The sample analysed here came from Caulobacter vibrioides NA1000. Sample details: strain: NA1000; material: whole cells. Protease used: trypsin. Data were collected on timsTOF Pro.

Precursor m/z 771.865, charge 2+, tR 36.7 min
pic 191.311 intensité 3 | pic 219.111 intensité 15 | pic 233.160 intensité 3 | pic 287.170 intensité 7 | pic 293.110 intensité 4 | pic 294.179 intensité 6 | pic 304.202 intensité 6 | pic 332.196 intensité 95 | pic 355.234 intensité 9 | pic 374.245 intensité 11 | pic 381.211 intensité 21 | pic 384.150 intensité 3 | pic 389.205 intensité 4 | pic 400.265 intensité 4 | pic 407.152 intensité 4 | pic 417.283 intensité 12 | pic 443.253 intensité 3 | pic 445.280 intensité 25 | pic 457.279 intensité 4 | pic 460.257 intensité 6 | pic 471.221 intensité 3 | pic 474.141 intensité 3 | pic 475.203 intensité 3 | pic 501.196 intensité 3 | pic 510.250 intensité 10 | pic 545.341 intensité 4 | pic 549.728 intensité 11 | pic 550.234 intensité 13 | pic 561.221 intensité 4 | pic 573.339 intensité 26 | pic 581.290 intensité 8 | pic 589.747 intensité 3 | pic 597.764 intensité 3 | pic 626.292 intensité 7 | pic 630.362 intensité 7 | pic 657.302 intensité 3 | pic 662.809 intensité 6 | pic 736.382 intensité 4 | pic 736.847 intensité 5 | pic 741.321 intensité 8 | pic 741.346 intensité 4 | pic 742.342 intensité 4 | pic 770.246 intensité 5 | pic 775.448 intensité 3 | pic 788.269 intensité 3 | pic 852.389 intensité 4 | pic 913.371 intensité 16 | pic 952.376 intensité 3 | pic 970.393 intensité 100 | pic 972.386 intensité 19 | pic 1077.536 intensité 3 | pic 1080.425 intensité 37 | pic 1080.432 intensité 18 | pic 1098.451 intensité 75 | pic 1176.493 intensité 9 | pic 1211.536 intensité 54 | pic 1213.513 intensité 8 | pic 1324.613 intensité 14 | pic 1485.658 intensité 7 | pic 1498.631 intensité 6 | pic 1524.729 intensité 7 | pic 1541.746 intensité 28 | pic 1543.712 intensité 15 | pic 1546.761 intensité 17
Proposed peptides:
  AFLLQGGDC[+57.0215]AESFK	very high
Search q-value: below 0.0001
Source protein: Phospho-2-dehydro-3-deoxyheptonate aldolase (CCNA_02385, A0A0H3CBY3)
Position in protein: 62-75
Organism: Caulobacter vibrioides
Precursor neutral mass: 1541.715 Da
Order taken from the database: A1-F2, G7-D8, F13-K14
Fragment annotation:
- y9, 970.39
- b3, 332.20
- y10, 1098.45
- y11, 1211.54
- b5, 573.34
- b4, 445.28
- y3, 381.21
- y10-H2O, 1080.43
- y8, 913.37
- b2, 219.11
- y12, 1324.61
- y10^2+ isotope, 550.23
- a4, 417.28
- y10^2+, 549.73
- internal-FLL, 374.25
- y4, 510.25
- internal-LLQ, 355.23
- y6, 741.32
- y5, 581.29
- b6, 630.36
- y12^2+, 662.81
- y2, 294.18
- a3, 304.20
- a5, 545.34
- y11-NH3^2+, 597.76
- y9-H2O, 952.38